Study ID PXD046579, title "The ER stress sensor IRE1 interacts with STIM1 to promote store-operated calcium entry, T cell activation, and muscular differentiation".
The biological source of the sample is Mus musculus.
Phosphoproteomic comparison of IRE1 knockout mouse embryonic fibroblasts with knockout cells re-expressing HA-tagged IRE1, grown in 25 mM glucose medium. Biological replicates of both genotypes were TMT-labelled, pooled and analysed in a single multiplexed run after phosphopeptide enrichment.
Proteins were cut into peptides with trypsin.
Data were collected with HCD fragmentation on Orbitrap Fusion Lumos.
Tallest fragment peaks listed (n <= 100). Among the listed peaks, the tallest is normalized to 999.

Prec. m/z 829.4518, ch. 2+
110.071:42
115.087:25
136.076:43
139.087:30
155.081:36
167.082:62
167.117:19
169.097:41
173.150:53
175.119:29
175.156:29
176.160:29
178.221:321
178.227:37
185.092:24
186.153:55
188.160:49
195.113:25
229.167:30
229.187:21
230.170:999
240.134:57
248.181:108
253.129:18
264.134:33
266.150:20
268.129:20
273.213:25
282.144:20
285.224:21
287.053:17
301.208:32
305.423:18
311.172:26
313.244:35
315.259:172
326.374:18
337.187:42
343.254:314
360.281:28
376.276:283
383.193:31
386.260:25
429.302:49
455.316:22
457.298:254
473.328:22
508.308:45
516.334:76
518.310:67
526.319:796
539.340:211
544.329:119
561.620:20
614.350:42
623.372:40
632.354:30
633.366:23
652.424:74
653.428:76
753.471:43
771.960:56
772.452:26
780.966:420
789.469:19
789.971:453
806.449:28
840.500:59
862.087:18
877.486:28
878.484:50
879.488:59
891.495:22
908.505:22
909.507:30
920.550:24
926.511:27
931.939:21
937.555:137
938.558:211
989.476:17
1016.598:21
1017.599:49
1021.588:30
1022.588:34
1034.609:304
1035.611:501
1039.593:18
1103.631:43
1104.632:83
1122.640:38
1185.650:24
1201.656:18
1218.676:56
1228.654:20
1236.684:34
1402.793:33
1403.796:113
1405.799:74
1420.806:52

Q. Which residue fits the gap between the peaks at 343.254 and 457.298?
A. The residue matching the gap of 114.044 is asparagine (N), residue mass 114.043.

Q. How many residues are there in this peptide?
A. Residue count: 10.

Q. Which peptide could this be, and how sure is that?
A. [TMT6plex]-LNS[Phospho]PPSTIYK[TMT6plex] [0.99]

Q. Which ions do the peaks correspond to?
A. imm. Y = 136.08 | intact tag = 230.17 | int. PPS-H2O = 264.13 | int. PPS = 282.14 | a1 = 315.26 | b1 = 343.25 | y1 = 376.28 | int. PPST = 383.19 | a2 = 429.30 | b2 = 457.30 | b3-H3PO4 = 526.32 | y2 = 539.34 | b4-H3PO4 = 623.37 | y3 = 652.42 | y4 = 753.47 | y5 = 840.50 | b7-H3PO4 = 908.51 | y6 = 937.56 | y7-H2O = 1016.60 | b8-H3PO4 = 1021.59 | b8-H3PO4 M+1 = 1022.59 | y7 = 1034.61 | y8-H3PO4 = 1103.63

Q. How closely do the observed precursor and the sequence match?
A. That is an error of -0.2 ppm, since the calculated m/z is 829.4520.

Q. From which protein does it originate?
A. Fibronectin type III domain-containing protein 3B (Fndc3b, Q6NWW9), residues 206 to 215.

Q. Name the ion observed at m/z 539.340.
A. m/z 539.340 = y2; the last 2 residues (YK), charge 1+.

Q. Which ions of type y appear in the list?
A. y1, y2, y3, y4, y5, y6 and y7.